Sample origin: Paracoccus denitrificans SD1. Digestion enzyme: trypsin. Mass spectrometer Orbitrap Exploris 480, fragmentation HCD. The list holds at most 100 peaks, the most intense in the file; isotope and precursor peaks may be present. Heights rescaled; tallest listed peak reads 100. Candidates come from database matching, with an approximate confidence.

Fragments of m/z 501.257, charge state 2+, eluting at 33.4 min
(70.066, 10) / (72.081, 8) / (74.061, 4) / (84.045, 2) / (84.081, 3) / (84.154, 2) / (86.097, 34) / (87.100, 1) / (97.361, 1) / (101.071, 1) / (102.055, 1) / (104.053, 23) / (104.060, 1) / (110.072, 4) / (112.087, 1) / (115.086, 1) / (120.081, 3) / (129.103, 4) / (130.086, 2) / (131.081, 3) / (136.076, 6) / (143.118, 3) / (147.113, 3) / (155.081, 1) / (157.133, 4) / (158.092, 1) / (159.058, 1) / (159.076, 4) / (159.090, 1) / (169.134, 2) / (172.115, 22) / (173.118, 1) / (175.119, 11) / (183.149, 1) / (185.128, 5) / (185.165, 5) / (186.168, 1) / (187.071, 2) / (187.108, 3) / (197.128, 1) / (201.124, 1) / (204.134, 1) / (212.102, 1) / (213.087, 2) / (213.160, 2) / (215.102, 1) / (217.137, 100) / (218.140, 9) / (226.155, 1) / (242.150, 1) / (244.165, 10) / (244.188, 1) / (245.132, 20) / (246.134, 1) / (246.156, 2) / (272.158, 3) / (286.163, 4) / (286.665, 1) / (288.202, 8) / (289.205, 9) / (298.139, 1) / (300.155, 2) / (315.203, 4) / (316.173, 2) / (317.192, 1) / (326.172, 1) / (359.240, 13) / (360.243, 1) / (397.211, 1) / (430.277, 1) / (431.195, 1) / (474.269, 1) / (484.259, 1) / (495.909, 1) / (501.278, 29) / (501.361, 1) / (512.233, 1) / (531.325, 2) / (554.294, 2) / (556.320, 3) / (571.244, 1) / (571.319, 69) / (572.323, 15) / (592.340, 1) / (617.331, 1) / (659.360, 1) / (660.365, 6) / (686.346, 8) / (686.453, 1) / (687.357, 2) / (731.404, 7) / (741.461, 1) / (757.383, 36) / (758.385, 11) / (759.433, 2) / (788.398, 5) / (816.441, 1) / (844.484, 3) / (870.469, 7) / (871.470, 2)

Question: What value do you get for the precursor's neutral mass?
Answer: 1000.499 Da, i.e. (m/z − 1.00728) × 2.

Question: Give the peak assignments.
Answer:
m/z 175.12: y1 +R
m/z 246.16: y2 +A
m/z 359.24: y3 +I
m/z 474.27: y4 +D
m/z 571.32: y5 +P
m/z 286.16: y5 2+
m/z 686.35: y6 +D
m/z 757.38: y7 +A
m/z 870.47: y8 +I
m/z 245.13: b2 +MI
m/z 431.20: b4 +AD
m/z 158.09: y1-NH3
m/z 554.29: y5-NH3
m/z 217.14: a2
m/z 157.13: internal-IA-CO
m/z 159.08: internal-AD-CO
m/z 185.13: internal-IA
m/z 187.07: internal-AD
m/z 213.09: internal-DP
m/z 300.16: internal-IAD
m/z 326.17: internal-PDI
m/z 397.21: internal-IADP
m/z 70.07: immonium P
m/z 86.10: immonium L/I
m/z 104.05: immonium M
m/z 112.09: immonium R-NH3
m/z 87.10: immonium L/I M+1
m/z 218.14: a2 M+1
m/z 246.13: b2 M+1
m/z 286.67: y5 2+ M+1
m/z 360.24: y3 M+1
m/z 572.32: y5 M+1
m/z 758.39: y7 M+1
m/z 871.47: y8 M+1

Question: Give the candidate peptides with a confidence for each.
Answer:
  MIADPDIAR 99%

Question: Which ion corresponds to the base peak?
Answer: Peak at m/z 217.137, assigned a2: the first 2 residues (MI), charge 1+, minus CO.

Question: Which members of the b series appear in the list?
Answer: b2 and b4.